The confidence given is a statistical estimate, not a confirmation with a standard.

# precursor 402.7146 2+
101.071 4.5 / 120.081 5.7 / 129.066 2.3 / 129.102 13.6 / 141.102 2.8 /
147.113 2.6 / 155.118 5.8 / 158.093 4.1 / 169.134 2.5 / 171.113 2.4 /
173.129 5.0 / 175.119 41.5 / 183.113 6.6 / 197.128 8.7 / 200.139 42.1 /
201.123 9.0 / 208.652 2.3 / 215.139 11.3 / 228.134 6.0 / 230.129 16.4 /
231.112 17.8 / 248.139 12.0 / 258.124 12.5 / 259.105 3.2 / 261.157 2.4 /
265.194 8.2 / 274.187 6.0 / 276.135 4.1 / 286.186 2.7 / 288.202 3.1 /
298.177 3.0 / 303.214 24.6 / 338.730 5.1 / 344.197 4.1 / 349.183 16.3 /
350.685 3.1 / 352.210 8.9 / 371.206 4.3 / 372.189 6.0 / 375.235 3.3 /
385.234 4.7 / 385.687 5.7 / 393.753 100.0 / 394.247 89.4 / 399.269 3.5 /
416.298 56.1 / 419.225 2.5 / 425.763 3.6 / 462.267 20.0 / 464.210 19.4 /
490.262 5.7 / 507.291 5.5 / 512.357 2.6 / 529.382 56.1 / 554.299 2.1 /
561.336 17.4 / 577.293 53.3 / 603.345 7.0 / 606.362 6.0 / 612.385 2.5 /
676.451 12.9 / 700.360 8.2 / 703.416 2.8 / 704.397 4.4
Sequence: NILDSSR
Match probability: 0.45
Could also be: NLLDSSR (prob. 0.45)
The I/L forms fit the peaks equally well.
Annotation for the leading candidate: y(1) (175.119) | y(3) (349.183) | y(4) (464.210) | y(5) (577.293) | b(2) (228.134) | y(1)-NH3 (158.093) | a(2) (200.139)
Probable co-eluting peptide: TPVFVNK, 2+, precursor 402.73. Ions: y(1) (147.113) | y(2) (261.157) | b(3) (298.177) | y(4) (507.291) | y(5) (606.362) | y(6) (703.416)

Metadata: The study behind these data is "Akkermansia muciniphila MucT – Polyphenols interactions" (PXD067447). The material is from Akkermansia muciniphila ATCC BAA-835. Sample conditions: strain: MucT (ATCC BAA-835); material: cells; medium: basal medium; treatment: vehicle control; time: 12 h. Proteins were subjected to digestion with trypsin. Peptides were fragmented with HCD and the spectra were recorded on Orbitrap Exploris 480.